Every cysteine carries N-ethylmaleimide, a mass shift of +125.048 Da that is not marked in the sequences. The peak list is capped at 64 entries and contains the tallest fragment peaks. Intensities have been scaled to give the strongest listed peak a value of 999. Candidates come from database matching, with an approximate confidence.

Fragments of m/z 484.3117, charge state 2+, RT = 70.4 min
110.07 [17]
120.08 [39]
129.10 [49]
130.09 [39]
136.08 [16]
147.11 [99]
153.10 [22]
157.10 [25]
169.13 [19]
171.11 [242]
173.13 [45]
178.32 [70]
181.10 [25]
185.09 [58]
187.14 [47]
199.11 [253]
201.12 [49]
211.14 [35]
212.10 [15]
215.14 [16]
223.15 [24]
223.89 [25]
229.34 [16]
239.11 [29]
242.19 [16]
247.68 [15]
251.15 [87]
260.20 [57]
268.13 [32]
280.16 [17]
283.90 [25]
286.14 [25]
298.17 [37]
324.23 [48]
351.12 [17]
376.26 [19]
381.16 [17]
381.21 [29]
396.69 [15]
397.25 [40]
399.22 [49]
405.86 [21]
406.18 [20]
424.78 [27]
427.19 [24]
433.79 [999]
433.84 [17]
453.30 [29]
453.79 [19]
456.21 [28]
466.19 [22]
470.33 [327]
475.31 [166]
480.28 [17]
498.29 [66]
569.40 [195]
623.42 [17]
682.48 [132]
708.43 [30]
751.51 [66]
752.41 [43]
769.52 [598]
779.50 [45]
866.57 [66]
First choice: TPSLVPLLK
Est. probability: 99%
Other possibilities: nothing close
Modified residues: none | Calculated monoisotopic mass: 966.6114 Da | Precursor error: -2.6 ppm | Intensity explained: 83% | Cleavages seen: 7 of 8 | Measured neutral mass: 966.609 Da | Residues whose order the peaks leave open: P6-L7
Fragment matches: 433.79 y8^2, 769.52 y7, 470.33 y4, 199.11 b2, 171.11 a2, 569.40 y5, 475.31 precursor-H2O^2, 682.48 y6, 147.11 y1, 866.57 y8, 498.29 b5, 751.51 y7-H2O, 185.09 PS internal, 260.20 y2, 201.12 SL internal, 399.22 b4, 129.10 y1-H2O, 324.23 PLL internal, 173.13 SL-CO internal, 397.25 PSLV internal, 130.09 y1-NH3, 298.17 PSL internal, 211.14 PL internal, 268.13 b3-H2O, 708.43 b7, 381.21 b4-H2O, 424.78 y8-H2O^2, 157.10 PS-CO internal, 181.10 b2-H2O, 286.14 b3, 376.26 y7-H2O^2, 480.28 b5-H2O, 280.16 PSL-H2O internal, 242.19 y2-H2O

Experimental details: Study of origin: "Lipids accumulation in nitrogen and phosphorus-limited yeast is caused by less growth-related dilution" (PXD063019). Organisms in this study: Yarrowia lipolytica and Rhodotorula toruloides. Sample details: strain: IFO0880; material: cells; method: label-free data-dependent acquisition, Orbitrap Fusion Lumos. The peptides come from proteins digested with trypsin. Peptide fragmentation: HCD.